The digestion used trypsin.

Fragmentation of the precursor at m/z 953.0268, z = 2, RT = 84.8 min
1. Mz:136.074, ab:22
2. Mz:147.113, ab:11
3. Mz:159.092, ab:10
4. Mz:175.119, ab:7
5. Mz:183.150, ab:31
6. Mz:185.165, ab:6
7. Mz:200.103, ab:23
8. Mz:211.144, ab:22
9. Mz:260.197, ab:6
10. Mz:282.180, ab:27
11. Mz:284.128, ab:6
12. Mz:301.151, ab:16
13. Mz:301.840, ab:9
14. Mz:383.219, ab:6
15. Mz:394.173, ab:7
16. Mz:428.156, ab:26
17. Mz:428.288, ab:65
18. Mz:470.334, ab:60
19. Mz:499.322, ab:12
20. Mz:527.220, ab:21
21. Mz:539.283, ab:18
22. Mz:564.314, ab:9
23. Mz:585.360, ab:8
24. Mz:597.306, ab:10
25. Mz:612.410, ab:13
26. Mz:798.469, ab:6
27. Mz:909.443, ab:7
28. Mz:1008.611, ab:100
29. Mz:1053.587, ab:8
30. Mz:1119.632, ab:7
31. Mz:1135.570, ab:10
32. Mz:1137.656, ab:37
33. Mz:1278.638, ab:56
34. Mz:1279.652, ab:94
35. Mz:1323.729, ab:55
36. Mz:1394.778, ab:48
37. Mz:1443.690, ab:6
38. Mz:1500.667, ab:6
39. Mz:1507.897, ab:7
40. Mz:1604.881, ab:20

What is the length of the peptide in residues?
Its length is 17 residues.

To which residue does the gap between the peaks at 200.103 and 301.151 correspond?
Gap of 101.048 observed, consistent with residue mass 101.048 for threonine (T).

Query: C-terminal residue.
Lysine, symbol K.

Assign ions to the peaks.
147.113,y1
260.197,y2
470.334,y4
585.360,y5
798.469,y7
1008.611,y9
1137.656,y10
1323.729,y11
1394.778,y12
200.103,b2
301.151,b3
1119.632,y10-18
284.128,b3-17
564.314,b6-18
183.150,int(PI-28)
211.144,int(PI)
282.180,int(PIA)
539.283,int(PINVD)
597.306,int(PIAWE)
159.092,imm. W

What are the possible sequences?
AQTPIAWEPINVDPILK
Estimated confidence: 0.99

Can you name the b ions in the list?
b2 and b3.

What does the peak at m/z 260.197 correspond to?
mz=260.197; ion=y2; description=the last 2 residues (LK), charge 1+

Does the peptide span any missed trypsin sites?
Zero.